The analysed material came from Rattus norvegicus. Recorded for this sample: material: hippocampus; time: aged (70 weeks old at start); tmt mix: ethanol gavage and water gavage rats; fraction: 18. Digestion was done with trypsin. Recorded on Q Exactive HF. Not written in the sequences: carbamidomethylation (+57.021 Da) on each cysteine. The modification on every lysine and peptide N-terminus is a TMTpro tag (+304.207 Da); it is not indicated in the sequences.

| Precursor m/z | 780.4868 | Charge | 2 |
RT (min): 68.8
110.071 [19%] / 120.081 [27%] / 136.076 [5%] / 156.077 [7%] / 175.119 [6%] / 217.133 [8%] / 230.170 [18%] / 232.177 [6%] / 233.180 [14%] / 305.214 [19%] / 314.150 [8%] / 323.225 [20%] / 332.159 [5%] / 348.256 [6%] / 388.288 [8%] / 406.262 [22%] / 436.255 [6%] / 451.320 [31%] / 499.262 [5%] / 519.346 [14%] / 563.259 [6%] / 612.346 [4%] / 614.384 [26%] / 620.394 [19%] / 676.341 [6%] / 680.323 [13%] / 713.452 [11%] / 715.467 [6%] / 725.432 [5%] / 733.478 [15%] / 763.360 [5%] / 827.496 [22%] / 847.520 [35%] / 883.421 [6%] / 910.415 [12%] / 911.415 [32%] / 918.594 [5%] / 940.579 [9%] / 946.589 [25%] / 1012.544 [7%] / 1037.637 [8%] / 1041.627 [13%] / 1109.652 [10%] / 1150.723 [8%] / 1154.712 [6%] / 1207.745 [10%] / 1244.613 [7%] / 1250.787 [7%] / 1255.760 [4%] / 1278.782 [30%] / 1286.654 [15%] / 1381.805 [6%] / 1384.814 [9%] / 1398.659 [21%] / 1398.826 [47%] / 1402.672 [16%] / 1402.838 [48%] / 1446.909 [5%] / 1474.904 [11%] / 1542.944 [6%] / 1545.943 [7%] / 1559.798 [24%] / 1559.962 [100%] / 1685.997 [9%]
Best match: TITLNVYK
Confidence: near certain
Alternative assignments: none
Modified residues: only the fixed ones
Elemental formula: C60[13C]14H124N12[15N]4O19
Share of listed intensity explained: 41%
From protein: C-type lectin domain containing 16A (Clec16a, A0A8I5ZW56)
Location: 192-199
Taxon: Rattus norvegicus
Neutral mass: 1558.959 Da
Stretches of unproven order: none
Explained peaks: {"y1": 451.320, "y2": 614.384, "y3": 713.452, "y4": 827.496, "y5": 940.579, "y6": 1041.627, "y7": 1154.712, "b1": 406.262, "b2": 519.346, "b3": 620.394, "b4": 733.478, "b5": 847.520, "b6": 946.589, "b7": 1109.652, "b4-H2O": 715.467, "a6": 918.594, "parent": 1559.962, "Y immonium": 136.076, "whole tag": 305.214}